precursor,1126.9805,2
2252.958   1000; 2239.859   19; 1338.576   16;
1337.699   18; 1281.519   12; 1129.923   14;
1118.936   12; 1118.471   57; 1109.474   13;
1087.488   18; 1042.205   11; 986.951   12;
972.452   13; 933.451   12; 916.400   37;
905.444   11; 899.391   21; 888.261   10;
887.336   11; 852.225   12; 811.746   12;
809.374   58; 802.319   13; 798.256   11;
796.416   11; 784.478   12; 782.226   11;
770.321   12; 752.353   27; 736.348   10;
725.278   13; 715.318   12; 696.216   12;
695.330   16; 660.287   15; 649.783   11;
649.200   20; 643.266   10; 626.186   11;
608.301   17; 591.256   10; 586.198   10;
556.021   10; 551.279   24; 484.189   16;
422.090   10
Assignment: SIDEQSQQSYDYGGSGGPYSK (prob. 90%)
Precursor mass error: -1.8 ppm | Bond coverage: 8 of 20 | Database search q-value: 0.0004 | Precursor neutral mass: 2251.946 Da | Order not fixed by the main ion series: S1-S6, S9-D11, G17-K21
Identified fragments: y5 at 551.279; y6 at 608.301; b6 at 660.287; y7 at 695.330; y8 at 752.353; b7-H2O at 770.321; y9 at 809.374; b8 at 916.400; y10 at 972.452; parent-NH3++ at 1118.471; b11 at 1281.519; parent at 2252.958

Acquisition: Material from Mus musculus was analysed. Protease used: trypsin. Instrument: timsTOF Pro. Fragments with a clear isotope pattern were recalculated as singly charged ions.